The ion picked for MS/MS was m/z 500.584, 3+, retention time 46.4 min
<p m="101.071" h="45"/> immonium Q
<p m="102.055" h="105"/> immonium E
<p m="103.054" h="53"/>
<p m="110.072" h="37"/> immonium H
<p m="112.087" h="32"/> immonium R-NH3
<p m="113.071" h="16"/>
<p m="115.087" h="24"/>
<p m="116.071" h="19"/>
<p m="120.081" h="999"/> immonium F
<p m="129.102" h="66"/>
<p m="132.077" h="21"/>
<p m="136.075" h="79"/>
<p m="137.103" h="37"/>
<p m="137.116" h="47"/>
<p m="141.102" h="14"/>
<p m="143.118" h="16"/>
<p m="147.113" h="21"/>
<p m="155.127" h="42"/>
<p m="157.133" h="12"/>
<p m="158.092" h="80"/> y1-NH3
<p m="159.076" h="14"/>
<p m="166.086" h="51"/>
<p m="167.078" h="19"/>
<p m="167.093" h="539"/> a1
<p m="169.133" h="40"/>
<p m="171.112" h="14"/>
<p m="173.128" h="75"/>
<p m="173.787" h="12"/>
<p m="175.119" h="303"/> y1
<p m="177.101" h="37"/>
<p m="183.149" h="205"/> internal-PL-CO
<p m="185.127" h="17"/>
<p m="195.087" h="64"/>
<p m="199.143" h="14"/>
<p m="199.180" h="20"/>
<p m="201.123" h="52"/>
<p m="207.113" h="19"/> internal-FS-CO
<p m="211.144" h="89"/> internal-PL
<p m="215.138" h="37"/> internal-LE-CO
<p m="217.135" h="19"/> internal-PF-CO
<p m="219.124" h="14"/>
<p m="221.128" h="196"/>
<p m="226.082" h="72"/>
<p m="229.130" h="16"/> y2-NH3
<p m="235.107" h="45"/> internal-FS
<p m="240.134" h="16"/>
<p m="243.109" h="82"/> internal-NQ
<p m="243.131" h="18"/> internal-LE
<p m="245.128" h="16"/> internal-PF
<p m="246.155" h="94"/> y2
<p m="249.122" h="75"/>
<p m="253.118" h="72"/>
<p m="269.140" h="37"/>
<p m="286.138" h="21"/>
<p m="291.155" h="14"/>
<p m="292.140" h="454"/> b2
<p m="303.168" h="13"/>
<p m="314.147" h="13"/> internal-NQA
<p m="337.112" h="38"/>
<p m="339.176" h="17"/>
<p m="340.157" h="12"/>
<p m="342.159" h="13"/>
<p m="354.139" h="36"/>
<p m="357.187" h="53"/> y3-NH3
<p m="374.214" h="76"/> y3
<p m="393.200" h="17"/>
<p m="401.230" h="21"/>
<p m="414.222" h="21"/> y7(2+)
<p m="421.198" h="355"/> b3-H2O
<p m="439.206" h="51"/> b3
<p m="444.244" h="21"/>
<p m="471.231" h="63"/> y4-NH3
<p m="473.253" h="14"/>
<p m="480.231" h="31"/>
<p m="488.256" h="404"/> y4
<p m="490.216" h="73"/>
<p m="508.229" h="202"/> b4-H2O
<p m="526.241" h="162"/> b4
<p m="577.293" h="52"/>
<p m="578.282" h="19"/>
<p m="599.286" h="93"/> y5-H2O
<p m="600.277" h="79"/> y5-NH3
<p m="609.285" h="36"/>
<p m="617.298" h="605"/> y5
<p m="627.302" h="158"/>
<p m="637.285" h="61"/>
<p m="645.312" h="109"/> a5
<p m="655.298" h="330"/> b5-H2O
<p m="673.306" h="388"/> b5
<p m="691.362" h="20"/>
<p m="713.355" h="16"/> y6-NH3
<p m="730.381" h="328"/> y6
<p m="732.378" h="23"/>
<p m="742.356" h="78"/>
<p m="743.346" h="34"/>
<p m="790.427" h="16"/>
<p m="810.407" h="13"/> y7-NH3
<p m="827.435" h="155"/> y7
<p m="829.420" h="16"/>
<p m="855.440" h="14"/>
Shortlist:
1. H(cam)PFSFPLENQAR | about even, 55%
2. (cam)-HPFSFPLENQAR | less likely, 30%
The site of the modification is ambiguous.
Protein: Myb-binding protein 1A (MYBBP1A, Q9BQG0)
Organism: Homo sapiens

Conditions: The sample analysed here came from Homo sapiens. SILAC-labelled 293T nuclear extract; pull-down with biotinylated H2A or H2AK119ub1 mononucleosomes on streptavidin beads; light and heavy eluates combined, in-gel digested; nano-LC-MS/MS on Easy nLC 1000 with Q Exactive. Recorded for this sample: strain: HEK293T; material: nuclear extract pull-down; extract: mononucleosome pull-down, in-gel digest; bait: H2AK119ub1 mononucleosome and unmodified H2A mononucleosome mixed. Proteolysis: trypsin. The measurements used Q Exactive as the mass spectrometer and HCD for fragmentation.